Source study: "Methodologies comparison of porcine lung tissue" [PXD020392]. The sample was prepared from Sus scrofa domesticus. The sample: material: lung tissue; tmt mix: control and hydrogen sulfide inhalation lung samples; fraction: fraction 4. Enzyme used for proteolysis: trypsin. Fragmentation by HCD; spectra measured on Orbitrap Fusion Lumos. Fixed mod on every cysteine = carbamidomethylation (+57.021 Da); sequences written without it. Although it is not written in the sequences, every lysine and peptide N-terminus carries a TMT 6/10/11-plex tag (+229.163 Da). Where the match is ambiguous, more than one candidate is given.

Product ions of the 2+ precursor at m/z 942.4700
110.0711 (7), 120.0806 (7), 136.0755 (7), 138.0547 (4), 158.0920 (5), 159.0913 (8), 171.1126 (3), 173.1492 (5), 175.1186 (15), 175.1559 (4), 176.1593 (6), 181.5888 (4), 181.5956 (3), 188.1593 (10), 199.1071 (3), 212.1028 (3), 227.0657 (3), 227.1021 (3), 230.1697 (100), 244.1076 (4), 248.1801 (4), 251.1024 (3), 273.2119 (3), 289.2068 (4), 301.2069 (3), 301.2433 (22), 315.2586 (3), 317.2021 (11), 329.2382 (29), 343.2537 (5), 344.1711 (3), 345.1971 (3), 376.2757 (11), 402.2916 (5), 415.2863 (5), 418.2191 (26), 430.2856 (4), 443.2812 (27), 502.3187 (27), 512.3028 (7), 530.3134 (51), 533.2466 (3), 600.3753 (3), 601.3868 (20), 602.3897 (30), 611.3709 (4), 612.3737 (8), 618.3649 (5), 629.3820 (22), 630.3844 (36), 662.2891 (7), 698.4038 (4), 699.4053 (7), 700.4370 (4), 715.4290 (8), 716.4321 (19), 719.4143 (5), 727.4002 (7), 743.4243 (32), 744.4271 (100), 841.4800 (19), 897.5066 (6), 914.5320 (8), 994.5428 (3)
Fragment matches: y1+ +R (175.1186), y3+ +GW (418.2191), y4+ +D (533.2466), y5+ +E (662.2891), b1+ +S (317.2021), b2+ +I (430.2856), b4+ +TS (618.3649), b5+ +T (719.4143), b7+ +FQ (994.5428), y1-NH3+ (158.0920), y2-NH3+ (344.1711), a1+ (289.2068), a2+ (402.2916), immonium F (120.0806), immonium W (159.0913), cleaved tag (230.1697)
Match: SITSTFQIDEDGWR
Confidence: 0.90
Molecular formula: C80[13C]4H127N20[15N]O28
Monoisotopic mass: 1882.9264 Da
Mass error: -0.5 ppm
Intensity explained: 26%
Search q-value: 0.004
Residues the ladder does not order: T3-S4, F6-Q7, I8-D9, G12-W13